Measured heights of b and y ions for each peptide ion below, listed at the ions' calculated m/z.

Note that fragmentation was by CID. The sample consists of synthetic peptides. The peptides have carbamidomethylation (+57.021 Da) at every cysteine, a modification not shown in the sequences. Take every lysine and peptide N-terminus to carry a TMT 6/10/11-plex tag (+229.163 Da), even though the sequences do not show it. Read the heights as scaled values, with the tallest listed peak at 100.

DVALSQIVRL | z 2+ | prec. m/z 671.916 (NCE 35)
ion 288.203: 3 y2
ion 314.711: 3 y5^2
ion 345.197: 47 b1
ion 387.271: 3 y3
ion 444.266: 25 b2
ion 500.355: 6 y4
ion 515.303: 44 b3
ion 606.369: 100 b9^2
ion 628.414: 44 y5
ion 715.419: 33 b5
ion 828.530: 19 y7
ion 843.477: 42 b6
ion 899.567: 36 y8
ion 956.561: 25 b7
ion 998.636: 36 y9
ion 1055.630: 14 b8

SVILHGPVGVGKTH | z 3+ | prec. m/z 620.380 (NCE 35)
ion 257.124: 3 y2
ion 307.695: 2 y3^2
ion 336.206: 4 y4^2
ion 385.740: 8 y5^2
ion 390.252: 15 b5^2
ion 414.250: 16 y6^2
ion 416.271: 7 b2
ion 418.763: 28 b6^2
ion 463.785: 6 y7^2
ion 467.290: 6 b7^2
ion 512.311: 41 y8^2
ion 516.824: 52 b8^2
ion 529.355: 27 b3
ion 540.822: 100 y9^2
ion 545.335: 47 b9^2
ion 594.869: 36 b10^2
ion 609.351: 19 y10^2
ion 623.379: 1 b11^2
ion 642.439: 57 b4
ion 665.893: 2 y11^2
ion 671.404: 43 y4
ion 722.435: 4 y12^2
ion 770.472: 17 y5
ion 771.970: 11 y13^2
ion 779.498: 56 b5
ion 802.008: 7 b12^2
ion 827.494: 46 y6
ion 836.519: 23 b6
ion 852.532: 43 b13^2
ion 926.562: 7 y7
ion 933.572: 1 b7
ion 1023.615: 12 y8
ion 1032.640: 3 b8
ion 1080.636: 10 y9
ion 1188.730: 1 b10

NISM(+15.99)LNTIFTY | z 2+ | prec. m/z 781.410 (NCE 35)
ion 283.129: 9 y2
ion 344.213: 2 b1
ion 430.197: 30 y3
ion 457.297: 5 b2
ion 543.281: 4 y4
ion 544.329: 12 b3
ion 644.329: 10 y5
ion 691.365: 100 b4
ion 758.372: 26 y6
ion 804.449: 6 b5
ion 871.456: 5 y7
ion 918.492: 8 b6
ion 1019.539: 11 b7
ion 1105.523: 2 y9
ion 1132.623: 67 b8
ion 1218.608: 1 y10
ion 1279.692: 14 b9

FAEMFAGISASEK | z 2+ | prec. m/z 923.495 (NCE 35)
ion 376.276: 32 y1
ion 377.239: 24 b1
ion 448.276: 23 b2
ion 505.318: 13 y2
ion 577.318: 70 b3
ion 592.350: 34 y3
ion 663.387: 26 y4
ion 708.359: 65 b4
ion 750.419: 100 y5
ion 855.427: 86 b5
ion 863.504: 22 y6
ion 926.464: 14 b6
ion 983.486: 54 b7
ion 991.562: 63 y8
ion 1096.570: 61 b8
ion 1138.631: 53 y9
ion 1183.602: 18 b9
ion 1254.639: 5 b10
ion 1269.671: 45 y10
ion 1341.671: 7 b11
ion 1398.714: 21 y11
ion 1469.751: 25 y12
ion 1470.714: 21 b12

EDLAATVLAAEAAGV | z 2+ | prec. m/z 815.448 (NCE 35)
ion 317.182: 10 y4
ion 446.225: 20 y5
ion 517.262: 20 y6
ion 587.324: 10 b3
ion 588.299: 20 y7
ion 658.361: 30 b4
ion 701.383: 60 y8
ion 800.451: 10 y9
ion 830.446: 10 b6
ion 901.499: 10 y10
ion 929.514: 100 b7
ion 972.536: 10 y11
ion 1042.598: 60 b8
ion 1043.573: 20 y12
ion 1113.635: 70 b9
ion 1184.672: 60 b10
ion 1313.715: 40 b11

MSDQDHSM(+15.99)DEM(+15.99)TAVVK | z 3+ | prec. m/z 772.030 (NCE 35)
ion 376.276: 55 y1
ion 448.243: 3 b2
ion 472.211: 3 b6^2
ion 475.344: 90 y2
ion 515.727: 16 b7^2
ion 563.270: 6 b3
ion 574.413: 71 y3
ion 589.244: 6 b8^2
ion 645.450: 48 y4
ion 646.758: 81 b9^2
ion 686.339: 3 y10^2
ion 691.328: 3 b4
ion 711.279: 55 b10^2
ion 746.497: 55 y5
ion 754.868: 16 y11^2
ion 784.797: 13 b11^2
ion 806.355: 13 b5
ion 812.381: 6 y12^2
ion 835.321: 29 b12^2
ion 870.839: 58 b13^2
ion 876.411: 3 y13^2
ion 893.533: 16 y6
ion 920.373: 100 b14^2
ion 943.414: 6 b6
ion 969.908: 45 b15^2
ion 977.440: 10 y15^2
ion 1022.575: 16 y7
ion 1137.602: 13 y8
ion 1292.508: 6 b9

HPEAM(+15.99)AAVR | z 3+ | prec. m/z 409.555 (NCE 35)
ion 175.119: 5 y1
ion 232.645: 1 b2^2
ion 274.187: 3 y2
ion 282.152: 3 y5^2
ion 297.166: 32 b3^2
ion 317.671: 6 y6^2
ion 332.684: 27 b4^2
ion 345.224: 8 y3
ion 367.229: 96 b1
ion 382.192: 5 y7^2
ion 416.262: 14 y4
ion 430.718: 100 y8^2
ion 441.721: 8 b6^2
ion 477.239: 6 b7^2
ion 563.297: 10 y5
ion 593.324: 5 b3
ion 634.334: 23 y6
ion 664.362: 3 b4
ion 763.377: 3 y7